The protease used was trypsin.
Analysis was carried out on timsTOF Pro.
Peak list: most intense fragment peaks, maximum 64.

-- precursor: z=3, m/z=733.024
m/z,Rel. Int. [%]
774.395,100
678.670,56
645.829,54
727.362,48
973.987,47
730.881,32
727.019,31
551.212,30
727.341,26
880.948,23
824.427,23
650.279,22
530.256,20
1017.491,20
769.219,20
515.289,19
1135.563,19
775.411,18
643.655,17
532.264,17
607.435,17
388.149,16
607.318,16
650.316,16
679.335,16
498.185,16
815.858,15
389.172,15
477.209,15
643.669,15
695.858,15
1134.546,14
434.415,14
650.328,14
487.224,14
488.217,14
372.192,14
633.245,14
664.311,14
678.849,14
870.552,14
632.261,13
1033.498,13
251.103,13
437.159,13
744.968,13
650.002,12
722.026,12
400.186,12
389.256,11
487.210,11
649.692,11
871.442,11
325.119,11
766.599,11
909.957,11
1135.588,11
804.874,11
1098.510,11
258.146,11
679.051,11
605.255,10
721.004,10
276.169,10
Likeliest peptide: YSQGN[+0.9840]VSAVGVTYDGHTALTR (toss-up); or YSQ[+0.9840]GNVSAVGVTYDGHTALTR (long shot)
The peaks do not settle the modification site.
Identified fragments (top candidate): b2+ at 251.103, internal VSA at 258.146, y2+ at 276.169, internal SQGN[+0.9840] at 388.149, y3+ at 389.256, internal QGN[+0.9840]V at 400.186, b5+ at 551.212, b6-H2O+ at 632.261, b6-NH3+ at 633.245, y12++ at 645.829, b6+ at 650.279, y20+++ at 678.670, prec-H2O+++ at 727.019, prec-NH3+++ at 727.341, y14++ at 730.881, y15++ at 774.395, y18++ at 909.957, y19++ at 973.987, y20++ at 1017.491, y9+ at 1033.498, y10+ at 1134.546